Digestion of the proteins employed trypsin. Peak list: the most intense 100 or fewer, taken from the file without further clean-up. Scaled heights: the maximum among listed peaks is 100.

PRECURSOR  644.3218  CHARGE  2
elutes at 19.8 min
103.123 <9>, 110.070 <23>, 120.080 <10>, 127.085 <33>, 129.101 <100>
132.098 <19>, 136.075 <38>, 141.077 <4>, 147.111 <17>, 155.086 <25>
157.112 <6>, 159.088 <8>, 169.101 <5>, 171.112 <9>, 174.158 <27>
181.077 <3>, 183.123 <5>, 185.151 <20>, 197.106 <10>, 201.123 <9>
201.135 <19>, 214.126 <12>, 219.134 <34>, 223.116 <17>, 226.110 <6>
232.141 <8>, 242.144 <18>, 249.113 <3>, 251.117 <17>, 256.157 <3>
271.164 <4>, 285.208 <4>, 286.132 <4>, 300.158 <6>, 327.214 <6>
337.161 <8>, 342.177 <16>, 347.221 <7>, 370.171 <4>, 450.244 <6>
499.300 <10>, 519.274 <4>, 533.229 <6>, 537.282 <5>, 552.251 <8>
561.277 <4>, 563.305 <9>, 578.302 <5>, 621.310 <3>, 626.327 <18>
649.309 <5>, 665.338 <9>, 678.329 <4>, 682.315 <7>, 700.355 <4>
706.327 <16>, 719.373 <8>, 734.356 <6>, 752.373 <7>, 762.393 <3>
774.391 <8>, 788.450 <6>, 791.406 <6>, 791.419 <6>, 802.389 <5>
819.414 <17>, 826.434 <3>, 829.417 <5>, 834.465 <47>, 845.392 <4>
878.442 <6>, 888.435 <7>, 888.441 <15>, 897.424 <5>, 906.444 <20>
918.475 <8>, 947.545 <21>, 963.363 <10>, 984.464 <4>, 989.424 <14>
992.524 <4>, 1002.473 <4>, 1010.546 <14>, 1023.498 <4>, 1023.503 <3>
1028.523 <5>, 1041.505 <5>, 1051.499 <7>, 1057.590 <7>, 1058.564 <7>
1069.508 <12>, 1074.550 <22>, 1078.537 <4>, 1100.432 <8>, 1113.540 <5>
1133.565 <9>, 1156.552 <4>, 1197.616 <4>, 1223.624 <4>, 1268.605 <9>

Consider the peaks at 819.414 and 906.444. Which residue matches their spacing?
It works out to 87.030, which fits serine (S) (residue mass 87.032).

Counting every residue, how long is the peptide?
It has 12 residues.

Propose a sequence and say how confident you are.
{"GPSQAQHISYSL": 0.99}

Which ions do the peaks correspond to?
imm. H 110.070; a2 127.085; imm. Y 136.075; y2-18 201.123; y2 219.134; internal AQH 337.161; a4 342.177; b4 370.171; internal AQHI 450.244; internal PSQAQH 649.309; a7 678.329; b7 706.327; y6 719.373; a8 791.419; b8-17 802.389; b8 819.414; y7-18 829.417; b9-18 888.435; b9 906.444; y8 918.475; y9-18 1028.523; b10-18 1051.499; b10 1069.508; y10 1133.565; b11 1156.552